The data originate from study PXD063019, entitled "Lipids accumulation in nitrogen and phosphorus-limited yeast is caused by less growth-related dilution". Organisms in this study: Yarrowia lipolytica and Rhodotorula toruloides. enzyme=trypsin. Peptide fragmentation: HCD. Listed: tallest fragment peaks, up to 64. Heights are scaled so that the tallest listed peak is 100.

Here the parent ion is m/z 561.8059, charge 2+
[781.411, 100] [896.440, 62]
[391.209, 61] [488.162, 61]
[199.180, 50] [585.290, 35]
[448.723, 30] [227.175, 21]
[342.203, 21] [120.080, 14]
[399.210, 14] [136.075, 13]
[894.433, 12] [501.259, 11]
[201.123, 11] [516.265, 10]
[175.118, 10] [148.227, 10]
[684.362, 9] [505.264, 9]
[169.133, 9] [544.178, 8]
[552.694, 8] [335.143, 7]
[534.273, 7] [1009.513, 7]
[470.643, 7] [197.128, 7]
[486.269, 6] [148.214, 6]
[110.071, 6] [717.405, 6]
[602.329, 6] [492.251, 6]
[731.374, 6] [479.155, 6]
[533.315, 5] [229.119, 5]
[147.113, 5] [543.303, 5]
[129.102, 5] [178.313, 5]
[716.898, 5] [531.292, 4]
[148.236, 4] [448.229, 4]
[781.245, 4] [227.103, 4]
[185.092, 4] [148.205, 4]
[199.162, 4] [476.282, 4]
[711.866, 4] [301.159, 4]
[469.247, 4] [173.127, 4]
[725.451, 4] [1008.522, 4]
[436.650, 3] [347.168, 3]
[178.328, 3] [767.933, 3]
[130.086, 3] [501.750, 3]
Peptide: LLDPVWSHR (99%)
Mods: none
Chemical formula: C52H79N15O13
Calculated monoisotopic mass: 1121.5982 Da
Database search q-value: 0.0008
Order not shown by the fragments: S7-H8
Assignments: 110.071 is imm. H, 169.133 is internal PV-CO, 175.118 is y1, 197.128 is internal PV, 199.180 is a2, 201.123 is internal LD-CO, 227.175 is b2, 229.119 is internal LD, 342.203 is b3, 391.209 is y6++, 399.210 is y3, 448.723 is y7++, 505.264 is y8++, 585.290 is y4, 684.362 is y5, 781.411 is y6, 896.440 is y7, 1009.513 is y8